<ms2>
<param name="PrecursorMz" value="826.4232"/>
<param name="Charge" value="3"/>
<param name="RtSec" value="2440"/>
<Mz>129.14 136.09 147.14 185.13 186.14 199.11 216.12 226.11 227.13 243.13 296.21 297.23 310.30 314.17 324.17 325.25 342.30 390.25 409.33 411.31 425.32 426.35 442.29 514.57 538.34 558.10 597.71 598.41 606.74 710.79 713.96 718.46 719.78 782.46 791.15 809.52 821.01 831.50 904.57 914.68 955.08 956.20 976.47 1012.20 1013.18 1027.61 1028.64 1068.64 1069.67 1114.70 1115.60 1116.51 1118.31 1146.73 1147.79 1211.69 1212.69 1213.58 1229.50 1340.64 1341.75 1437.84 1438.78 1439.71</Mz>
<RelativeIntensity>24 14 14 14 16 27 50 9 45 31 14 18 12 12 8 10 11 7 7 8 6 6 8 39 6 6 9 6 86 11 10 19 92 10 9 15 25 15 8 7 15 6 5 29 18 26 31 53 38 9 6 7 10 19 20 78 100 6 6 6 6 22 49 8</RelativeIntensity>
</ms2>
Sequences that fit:
  ANGVLNTEDREEEIKQIEVYK | secure, 99%
Molecular formula: C106H173N29O39
Share of listed intensity explained: 25%
Cleavages seen: 11 of 20
From protein: ERC protein 2 (Erc2, Q6PH08)
Taxon: Mus musculus
Ion assignments: 147.14 (y1) | 310.30 (y2) | 409.33 (y3) | 538.34 (y4) | 390.25 (y6(2+)) | 904.57 (y14(2+)) | 955.08 (y15(2+)) | 1012.20 (y16(2+)) | 1068.64 (y17(2+)) | 1118.31 (y18(2+)) | 1146.73 (y19(2+)) | 186.14 (b2) | 243.13 (b3) | 342.30 (b4) | 129.14 (y1-H2O) | 226.11 (b3-NH3) | 324.17 (b4-H2O) | 325.25 (b4-NH3) | 314.17 (a4) | 782.46 (y12(2+) or b8-NH3) | 136.09 (immonium Y)

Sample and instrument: Organism of origin: Mus musculus. Experimental condition: strain: Swiss; material: brain synaptic membrane fraction; time: postnatal day 15; extract: immunoprecipitation, on-bead tryptic digest. Protein cleavage by trypsin. Instrument: Orbitrap Fusion Lumos (fragmentation by HCD). Fragments were measured at unit resolution, so match them within 0.5 m/z.